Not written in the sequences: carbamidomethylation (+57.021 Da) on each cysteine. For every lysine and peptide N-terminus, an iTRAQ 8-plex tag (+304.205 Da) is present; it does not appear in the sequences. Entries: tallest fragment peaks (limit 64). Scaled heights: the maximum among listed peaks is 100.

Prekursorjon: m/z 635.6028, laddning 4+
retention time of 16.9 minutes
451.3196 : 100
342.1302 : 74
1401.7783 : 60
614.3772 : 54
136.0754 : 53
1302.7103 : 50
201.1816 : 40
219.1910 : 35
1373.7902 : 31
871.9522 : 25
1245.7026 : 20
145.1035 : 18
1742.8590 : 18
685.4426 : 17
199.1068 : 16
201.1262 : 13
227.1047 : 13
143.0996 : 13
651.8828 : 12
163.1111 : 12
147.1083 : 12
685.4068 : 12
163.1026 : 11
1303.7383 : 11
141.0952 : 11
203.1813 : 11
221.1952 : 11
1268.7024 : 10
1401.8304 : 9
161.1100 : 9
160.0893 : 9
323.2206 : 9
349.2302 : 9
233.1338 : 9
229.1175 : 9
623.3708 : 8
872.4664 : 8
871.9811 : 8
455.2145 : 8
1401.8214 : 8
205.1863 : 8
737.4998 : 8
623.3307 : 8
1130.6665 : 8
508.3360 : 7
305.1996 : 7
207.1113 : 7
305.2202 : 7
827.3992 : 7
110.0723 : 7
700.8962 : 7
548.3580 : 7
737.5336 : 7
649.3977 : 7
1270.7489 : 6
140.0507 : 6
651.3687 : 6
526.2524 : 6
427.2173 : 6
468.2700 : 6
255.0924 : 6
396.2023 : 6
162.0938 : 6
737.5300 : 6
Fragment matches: y1 = 451.3196, y2 = 614.3772, y3 = 685.4068, b1 = 737.4998, b4 = 1130.6665, b6^2 = 651.3687, b7^2 = 700.8962, internal-PED = 342.1302, immonium Y = 136.0754
Top candidate: KYTENGVPEDLAYK
P(correct): 90%
Next best: none close
Formula: C94[13C]21H183N26[15N]3O34
Monoisotopic mass: 2538.4098 Da
Mass error: -10.9 ppm
Share of listed intensity explained: 31%
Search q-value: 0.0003
Protein's organism: Arachis hypogaea
Measured neutral mass: 2538.382 Da

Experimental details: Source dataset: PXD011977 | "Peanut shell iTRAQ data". The material is from Arachis hypogaea. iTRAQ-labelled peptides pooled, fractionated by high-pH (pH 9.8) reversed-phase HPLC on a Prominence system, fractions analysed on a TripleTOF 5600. Sample details: run type: fraction series; material: shell; extract: high-pH reversed-phase peptide fraction; itraq channels: mixed treatment conditions. Digestion of the proteins employed trypsin. MS instrument: TripleTOF 5600.